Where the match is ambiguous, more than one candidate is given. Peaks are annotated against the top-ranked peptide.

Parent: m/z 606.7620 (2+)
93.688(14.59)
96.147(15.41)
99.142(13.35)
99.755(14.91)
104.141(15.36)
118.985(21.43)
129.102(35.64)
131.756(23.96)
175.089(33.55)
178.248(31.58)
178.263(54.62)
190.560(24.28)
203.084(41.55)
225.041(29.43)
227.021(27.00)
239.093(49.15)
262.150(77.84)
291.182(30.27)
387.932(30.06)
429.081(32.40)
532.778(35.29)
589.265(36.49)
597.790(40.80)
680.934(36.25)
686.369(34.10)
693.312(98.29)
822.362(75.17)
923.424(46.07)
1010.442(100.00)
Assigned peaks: 262.150: y2; 693.312: y7; 822.362: y8; 923.424: y9; 1010.442: y10; 203.084: b2; 175.089: a2
Putative IDs: {"MASTEGTTGDSR": "highly likely, 90%"}
Modified residues: none | Formula: C45H77N15O22S | Precursor mass error: +0.5 ppm | Share of listed intensity explained: 42% | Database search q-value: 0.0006 | Residues whose order the peaks leave open: M1-A2, G6-D10, S11-R12

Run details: Experimental condition: organism: Saccharomyces cerevisiae. Protease: trypsin. Frag. method: HCD.